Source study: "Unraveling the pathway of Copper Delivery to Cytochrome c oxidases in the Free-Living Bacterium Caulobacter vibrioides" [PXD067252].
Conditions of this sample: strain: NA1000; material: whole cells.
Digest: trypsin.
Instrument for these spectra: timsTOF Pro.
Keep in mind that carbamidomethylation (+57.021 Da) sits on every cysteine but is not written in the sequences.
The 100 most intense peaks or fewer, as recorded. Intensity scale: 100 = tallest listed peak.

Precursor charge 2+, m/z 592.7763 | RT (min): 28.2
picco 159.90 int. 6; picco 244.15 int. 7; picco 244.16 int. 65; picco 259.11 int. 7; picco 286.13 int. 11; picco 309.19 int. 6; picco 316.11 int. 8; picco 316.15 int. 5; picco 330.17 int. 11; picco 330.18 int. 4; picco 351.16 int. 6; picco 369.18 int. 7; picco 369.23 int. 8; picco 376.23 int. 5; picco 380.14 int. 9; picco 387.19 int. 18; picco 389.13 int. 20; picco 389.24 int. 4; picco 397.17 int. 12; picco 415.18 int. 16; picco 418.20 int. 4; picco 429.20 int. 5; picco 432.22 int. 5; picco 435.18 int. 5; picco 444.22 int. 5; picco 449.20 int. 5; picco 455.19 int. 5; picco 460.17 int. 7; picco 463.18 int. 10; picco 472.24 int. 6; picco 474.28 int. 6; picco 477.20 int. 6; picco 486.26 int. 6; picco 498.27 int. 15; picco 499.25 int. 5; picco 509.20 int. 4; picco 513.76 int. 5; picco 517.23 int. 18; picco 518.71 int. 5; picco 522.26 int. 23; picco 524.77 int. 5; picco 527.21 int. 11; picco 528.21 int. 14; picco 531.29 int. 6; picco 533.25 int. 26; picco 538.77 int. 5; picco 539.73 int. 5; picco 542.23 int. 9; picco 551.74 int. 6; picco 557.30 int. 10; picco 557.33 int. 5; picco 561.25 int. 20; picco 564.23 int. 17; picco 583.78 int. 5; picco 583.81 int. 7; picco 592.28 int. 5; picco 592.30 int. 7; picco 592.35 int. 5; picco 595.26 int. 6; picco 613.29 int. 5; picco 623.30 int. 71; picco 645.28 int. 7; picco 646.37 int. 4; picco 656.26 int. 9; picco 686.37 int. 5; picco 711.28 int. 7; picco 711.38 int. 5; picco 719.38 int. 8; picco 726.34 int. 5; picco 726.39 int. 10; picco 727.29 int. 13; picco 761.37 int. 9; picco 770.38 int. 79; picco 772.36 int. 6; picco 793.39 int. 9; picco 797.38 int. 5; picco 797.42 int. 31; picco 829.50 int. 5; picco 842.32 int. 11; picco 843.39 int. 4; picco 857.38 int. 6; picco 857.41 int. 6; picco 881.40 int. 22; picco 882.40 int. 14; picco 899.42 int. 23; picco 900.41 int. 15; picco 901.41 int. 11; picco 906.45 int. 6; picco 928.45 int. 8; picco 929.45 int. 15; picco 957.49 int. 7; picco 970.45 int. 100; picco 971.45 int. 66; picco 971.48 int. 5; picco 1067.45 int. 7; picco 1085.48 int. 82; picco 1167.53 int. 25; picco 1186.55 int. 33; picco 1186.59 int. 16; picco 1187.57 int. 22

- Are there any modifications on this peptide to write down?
  Negative.

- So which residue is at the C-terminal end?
  Lysine, written K.

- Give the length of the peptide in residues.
  The peptide has 10 residues.

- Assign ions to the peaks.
  244.16 [y(2)], 522.26 [y(4)], 623.30 [y(5)], 770.38 [y(6)], 899.42 [y(7)], 970.45 [y(8)], 1085.48 [y(9)], 415.18 [b(4)], 881.40 [y(7)-H2O], 1067.45 [y(9)-H2O], 397.17 [b(4)-H2O], 645.28 [b(6)-H2O], 387.19 [a(4)], 583.78 [precursor-H2O(2+)], 380.14 [internal TYD], 449.20 [internal AEFT], 463.18 [internal DAEF], 477.20 [internal TYDP], 527.21 [internal FTYD], 882.40 [y(7)-H2O isotope], 971.45 [y(8) isotope]

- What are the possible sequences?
  VDAEFTYDPK [very high]